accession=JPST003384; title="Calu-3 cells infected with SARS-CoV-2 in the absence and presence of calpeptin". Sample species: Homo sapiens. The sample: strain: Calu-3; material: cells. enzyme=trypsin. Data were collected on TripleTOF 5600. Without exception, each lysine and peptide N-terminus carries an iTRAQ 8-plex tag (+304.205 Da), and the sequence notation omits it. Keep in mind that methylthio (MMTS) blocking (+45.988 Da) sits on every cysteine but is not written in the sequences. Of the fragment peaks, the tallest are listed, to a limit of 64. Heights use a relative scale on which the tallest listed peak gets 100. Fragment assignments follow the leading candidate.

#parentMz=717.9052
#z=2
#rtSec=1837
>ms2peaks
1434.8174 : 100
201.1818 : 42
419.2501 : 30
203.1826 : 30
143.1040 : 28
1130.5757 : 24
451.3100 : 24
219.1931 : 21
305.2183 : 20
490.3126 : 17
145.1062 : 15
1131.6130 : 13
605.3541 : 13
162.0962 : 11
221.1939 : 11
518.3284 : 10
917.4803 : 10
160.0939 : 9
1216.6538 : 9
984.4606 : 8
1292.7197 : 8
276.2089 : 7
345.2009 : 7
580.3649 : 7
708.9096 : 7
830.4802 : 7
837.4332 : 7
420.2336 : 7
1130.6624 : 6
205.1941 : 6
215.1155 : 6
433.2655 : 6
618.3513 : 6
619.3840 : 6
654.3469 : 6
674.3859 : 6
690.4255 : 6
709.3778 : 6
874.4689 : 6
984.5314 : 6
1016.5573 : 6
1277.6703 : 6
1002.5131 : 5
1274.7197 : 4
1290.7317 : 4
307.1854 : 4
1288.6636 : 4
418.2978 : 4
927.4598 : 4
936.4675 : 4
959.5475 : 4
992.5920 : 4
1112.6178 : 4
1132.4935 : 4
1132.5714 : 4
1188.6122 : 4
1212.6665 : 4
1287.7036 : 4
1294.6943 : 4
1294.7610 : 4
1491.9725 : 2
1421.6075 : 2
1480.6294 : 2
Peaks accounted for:
  419.2501 b1
  451.3100 y1
  518.3284 b2
  580.3649 y2
  605.3541 b3
  674.3859 b4-H2O
  708.9096 p-H2O²⁺
  837.4332 b5-H2O
  917.4803 y5
  1016.5573 y6
Peptide call: NVSSYEK, probable
Mods: only the fixed ones
Formula: C49[13C]14H103N15[15N]2O20
Bond coverage: 5 of 6
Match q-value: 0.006
Source protein: Protein kinase C and casein kinase substrate in neurons protein 2 (PACSIN2, Q9UNF0)
Protein positions: 384-390